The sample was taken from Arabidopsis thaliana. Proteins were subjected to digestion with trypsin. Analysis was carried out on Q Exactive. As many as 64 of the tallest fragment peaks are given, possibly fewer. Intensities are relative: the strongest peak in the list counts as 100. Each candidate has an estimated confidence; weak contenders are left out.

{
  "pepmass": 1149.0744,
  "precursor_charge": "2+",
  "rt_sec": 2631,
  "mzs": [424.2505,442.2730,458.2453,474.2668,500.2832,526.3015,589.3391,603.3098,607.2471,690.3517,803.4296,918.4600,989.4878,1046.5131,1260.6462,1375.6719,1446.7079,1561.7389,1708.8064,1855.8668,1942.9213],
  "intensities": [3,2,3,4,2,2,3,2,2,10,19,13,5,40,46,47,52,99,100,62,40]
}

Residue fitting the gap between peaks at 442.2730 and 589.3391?
The two peaks differ by 147.0661; this matches phenylalanine (F), residue mass 147.0684.

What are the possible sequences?
LLGASFFDADLTGADLSEADLR
Certainty: 99%

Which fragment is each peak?
m/z 424.2505: b5-H2O
m/z 442.2730: b5
m/z 474.2668: y4
m/z 589.3391: b6
m/z 603.3098: y5
m/z 690.3517: y6
m/z 803.4296: y7
m/z 918.4600: y8
m/z 989.4878: y9
m/z 1046.5131: y10
m/z 1260.6462: y12
m/z 1375.6719: y13
m/z 1446.7079: y14
m/z 1561.7389: y15
m/z 1708.8064: y16
m/z 1855.8668: y17
m/z 1942.9213: y18